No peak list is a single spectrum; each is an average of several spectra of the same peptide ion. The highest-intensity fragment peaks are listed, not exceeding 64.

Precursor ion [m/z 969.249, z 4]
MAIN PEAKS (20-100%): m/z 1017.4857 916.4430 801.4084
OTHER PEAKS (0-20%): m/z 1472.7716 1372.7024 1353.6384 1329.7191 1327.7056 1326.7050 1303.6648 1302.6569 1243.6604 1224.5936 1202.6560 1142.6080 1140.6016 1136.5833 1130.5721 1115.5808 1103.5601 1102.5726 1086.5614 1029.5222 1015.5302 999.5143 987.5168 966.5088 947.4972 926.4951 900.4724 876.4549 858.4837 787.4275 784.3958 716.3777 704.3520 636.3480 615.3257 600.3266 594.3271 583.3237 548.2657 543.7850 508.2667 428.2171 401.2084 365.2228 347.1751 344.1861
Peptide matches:
  AFQQQLAEVAIAGFQPQFNKWVELLTDPGVNGMAR - 90%
Elemental formula: C176H269N47O50S
Backbone bonds with an ion: 16 of 34
From protein: Probable L,D-transpeptidase YcbB (ycbB, P22525)
Stretches of unproven order: A1-Q3, Q4-L6, I11-A12, F14-Q15, P16-V22, T26-D27, G29-V30, N31-R35
Assignments: y5 = 548.2657, y7 = 704.3520, y8 = 801.4084, y8²⁺ = 401.2084, y10 = 1017.4857, y11 = 1130.5721, y12 = 1243.6604, y13 = 1372.7024, y20²⁺ = 1136.5833, y23²⁺ = 1302.6569, b3 = 347.1751, b6 = 716.3777, b7 = 787.4275, b8 = 916.4430, b9 = 1015.5302, b10 = 1086.5614, b13 = 1327.7056, y8-NH3 = 784.3958, PQFNK internal = 615.3257

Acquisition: Biological source: Escherichia coli. Fragmentation was done with HCD.